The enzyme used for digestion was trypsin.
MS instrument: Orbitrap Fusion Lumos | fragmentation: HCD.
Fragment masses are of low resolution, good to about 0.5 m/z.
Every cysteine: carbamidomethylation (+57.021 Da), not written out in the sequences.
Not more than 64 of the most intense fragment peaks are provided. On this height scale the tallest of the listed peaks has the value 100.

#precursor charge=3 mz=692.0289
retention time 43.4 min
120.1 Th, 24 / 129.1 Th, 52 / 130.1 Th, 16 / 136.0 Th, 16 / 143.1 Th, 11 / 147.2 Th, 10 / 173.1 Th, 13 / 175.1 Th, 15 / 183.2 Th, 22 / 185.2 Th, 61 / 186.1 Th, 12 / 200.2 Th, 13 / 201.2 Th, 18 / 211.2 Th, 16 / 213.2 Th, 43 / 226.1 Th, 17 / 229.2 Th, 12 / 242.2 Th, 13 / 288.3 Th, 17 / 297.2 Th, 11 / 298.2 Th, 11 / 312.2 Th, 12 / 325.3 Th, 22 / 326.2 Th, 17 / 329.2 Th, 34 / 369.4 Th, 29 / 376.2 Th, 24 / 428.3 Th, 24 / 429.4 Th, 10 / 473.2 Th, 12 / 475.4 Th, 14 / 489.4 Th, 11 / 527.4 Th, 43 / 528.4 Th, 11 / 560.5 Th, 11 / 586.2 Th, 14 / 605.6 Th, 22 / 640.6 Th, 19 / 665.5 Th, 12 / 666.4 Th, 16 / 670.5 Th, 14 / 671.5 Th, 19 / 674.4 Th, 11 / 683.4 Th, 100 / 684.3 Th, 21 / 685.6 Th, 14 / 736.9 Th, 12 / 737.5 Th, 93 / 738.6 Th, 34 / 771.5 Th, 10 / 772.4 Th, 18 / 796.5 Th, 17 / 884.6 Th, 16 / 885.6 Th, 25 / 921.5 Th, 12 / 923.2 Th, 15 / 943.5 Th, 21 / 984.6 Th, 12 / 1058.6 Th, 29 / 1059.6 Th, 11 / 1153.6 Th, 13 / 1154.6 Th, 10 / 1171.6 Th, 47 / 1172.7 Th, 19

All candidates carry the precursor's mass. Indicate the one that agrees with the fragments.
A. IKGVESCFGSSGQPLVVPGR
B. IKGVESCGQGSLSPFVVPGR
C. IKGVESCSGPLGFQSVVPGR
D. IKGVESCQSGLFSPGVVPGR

Option A. Totals of matched b and y ions: 12 for A, 10 for B, 8 for C and 7 for D.

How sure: 0.99
Assigned peaks:
737.5	y7+
527.4	y5+ or b5+
738.6	y7+ 13C
329.2	y3+
369.4	y7++
120.1	Imm-F
428.3	y4+
605.6	b12++
640.6	y6+
175.1	y1+
242.2	b2+
1153.6	y12+
312.2	y3-NH3+
921.5	b8+
1154.6	y12+ 13C